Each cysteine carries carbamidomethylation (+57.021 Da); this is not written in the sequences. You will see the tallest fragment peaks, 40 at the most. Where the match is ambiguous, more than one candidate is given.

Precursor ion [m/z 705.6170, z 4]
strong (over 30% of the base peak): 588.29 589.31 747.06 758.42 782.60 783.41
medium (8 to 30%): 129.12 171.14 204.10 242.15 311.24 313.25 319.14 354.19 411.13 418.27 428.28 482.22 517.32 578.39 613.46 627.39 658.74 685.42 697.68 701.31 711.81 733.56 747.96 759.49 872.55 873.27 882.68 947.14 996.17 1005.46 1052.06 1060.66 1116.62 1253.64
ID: RNT(ph)QPVLNLHPAAAPTNDAGLAVVDGK
Confidence in the match: very high, 99%
Error: +9.3 ppm
Intensity explained: 62%
Backbone bonds with an ion: 11 of 26
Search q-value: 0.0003
Precursor neutral mass: 2818.439 Da
Order taken from the database: R1-H10, P11-A12, P15-D18, G20-L21, G26-K27
Marked peaks:
782.60 b14++
588.29 y6+
758.42 y8+
747.06 b13++
418.27 y4+
733.56 b14-H3PO4++
319.14 y3+
711.81 b12++
517.32 y5+
204.10 y2+
759.49 y8+ isotope
872.55 b16-H2O++
482.22 b4-H3PO4+
1253.64 b10+
354.19 b3-H3PO4+
1116.62 b9+ or b21++
947.14 b18-H3PO4++
996.17 b18++
129.12 a1+ or y1-H2O+
578.39 b10-H3PO4++

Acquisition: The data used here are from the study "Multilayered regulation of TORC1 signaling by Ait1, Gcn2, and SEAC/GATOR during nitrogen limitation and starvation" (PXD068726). The sample originates from Saccharomyces cerevisiae. Proteins reduced/alkylated (TCEP, iodoacetamide), digested with LysC then trypsin, C18 desalted, phosphopeptides enriched with Ti(IV)-IMAC (flow-through kept for total protein); label-free LC-MS/MS on Orbitrap Fusion Lumos. Protease used: trypsin. Mass spectrometer used: Orbitrap Fusion Lumos. MS2 resolution: low (0.5 m/z tolerance).